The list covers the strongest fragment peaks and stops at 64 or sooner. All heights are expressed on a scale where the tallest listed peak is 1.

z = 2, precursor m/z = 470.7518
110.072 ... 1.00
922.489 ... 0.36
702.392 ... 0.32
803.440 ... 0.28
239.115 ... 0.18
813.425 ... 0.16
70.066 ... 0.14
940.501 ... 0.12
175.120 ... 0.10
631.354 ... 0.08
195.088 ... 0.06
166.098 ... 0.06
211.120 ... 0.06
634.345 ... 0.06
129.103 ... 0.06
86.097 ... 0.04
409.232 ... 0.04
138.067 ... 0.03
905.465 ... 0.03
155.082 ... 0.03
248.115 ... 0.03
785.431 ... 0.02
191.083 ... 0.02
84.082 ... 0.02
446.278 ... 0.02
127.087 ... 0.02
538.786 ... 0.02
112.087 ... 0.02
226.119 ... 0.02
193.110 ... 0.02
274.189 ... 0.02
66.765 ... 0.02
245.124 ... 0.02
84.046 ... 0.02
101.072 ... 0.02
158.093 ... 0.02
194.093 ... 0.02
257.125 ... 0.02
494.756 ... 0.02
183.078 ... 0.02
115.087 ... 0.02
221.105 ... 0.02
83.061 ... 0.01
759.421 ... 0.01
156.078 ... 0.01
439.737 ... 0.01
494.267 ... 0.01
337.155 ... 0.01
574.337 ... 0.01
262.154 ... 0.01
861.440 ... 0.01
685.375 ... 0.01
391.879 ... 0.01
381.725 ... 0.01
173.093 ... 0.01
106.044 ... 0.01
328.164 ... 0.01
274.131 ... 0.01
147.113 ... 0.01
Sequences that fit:
1. HTAGQALSR [0.99]
Formula: C38H65N15O13
Calculated monoisotopic mass: 939.4886 Da
Explained intensity: 63%
Protein match: ATPase family associated with various cellular activities (AAA) (SRIMR7_32705, A0ABY3ZAL5)
Location: 265-273
Fragment assignments:
* 175.120 = y(1) +R
* 262.154 = y(2) +S
* 446.278 = y(4) +AL
* 574.337 = y(5) +Q
* 631.354 = y(6) +G
* 702.392 = y(7) +A
* 803.440 = y(8) +T
* 239.115 = b(2) +HT
* 158.093 = y(1)-NH3
* 245.124 = y(2)-NH3
* 785.431 = y(8)-H2O
* 221.105 = b(2)-H2O
* 211.120 = a(2)
* 940.501 = parent
* 155.082 = int. TA-H2O
* 173.093 = int. TA
* 257.125 = int. AGQ
* 328.164 = int. AGQA
* 84.046 = imm Q-NH3
* 86.097 = imm L/I
* 101.072 = imm Q
* 110.072 = imm H
* 112.087 = imm R-NH3

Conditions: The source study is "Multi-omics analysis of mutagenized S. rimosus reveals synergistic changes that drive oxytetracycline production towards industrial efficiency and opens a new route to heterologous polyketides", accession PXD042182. The sample was sourced from Streptomyces rimosus subsp. rimosus. Experimental condition: material: cells. Digestion of the proteins employed trypsin. MS instrument: Q Exactive HF. These are deconvoluted peaks, so an ion of higher charge, the precursor included, can appear at its 1+ m/z.